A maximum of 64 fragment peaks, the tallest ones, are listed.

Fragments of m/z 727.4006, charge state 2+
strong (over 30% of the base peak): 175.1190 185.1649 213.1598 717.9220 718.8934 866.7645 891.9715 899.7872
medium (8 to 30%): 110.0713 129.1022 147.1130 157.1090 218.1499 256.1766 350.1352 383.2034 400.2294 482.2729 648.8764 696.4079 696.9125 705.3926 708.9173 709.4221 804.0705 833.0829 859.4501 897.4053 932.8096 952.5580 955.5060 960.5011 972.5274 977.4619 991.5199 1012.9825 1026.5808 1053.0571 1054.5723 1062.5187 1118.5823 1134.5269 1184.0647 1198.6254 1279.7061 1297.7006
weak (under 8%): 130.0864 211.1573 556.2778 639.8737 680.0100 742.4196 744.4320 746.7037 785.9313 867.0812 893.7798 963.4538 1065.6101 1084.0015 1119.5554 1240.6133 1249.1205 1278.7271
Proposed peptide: RVPEITMQVPAGR (99%)
Mods: none; Elemental formula: C62H108N20O18S; Precursor error: -0.3 ppm; Share of listed intensity explained: 23%; Protein's organism: Akkermansia muciniphila
Ion assignments: 175.1190 y1 | 400.2294 y4 | 859.4501 y8 | 972.5274 y9 | 1198.6254 y11 | 1297.7006 y12 | 256.1766 b2 | 482.2729 b4 | 696.4079 b6 | 955.5060 b8 | 1054.5723 b9 | 1279.7061 b12 | 157.1090 y1-H2O | 383.2034 y4-NH3 | 1026.5808 a9 | 718.8934 precursor-NH3 2+

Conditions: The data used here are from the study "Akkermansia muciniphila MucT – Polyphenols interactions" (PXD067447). The sample comes from Akkermansia muciniphila ATCC BAA-835. Recorded for this sample: strain: MucT (ATCC BAA-835); material: cells; medium: basal medium; treatment: vehicle control; time: 21 h. The protein sample was treated with trypsin for digestion. Instrument: Orbitrap Exploris 480, HCD.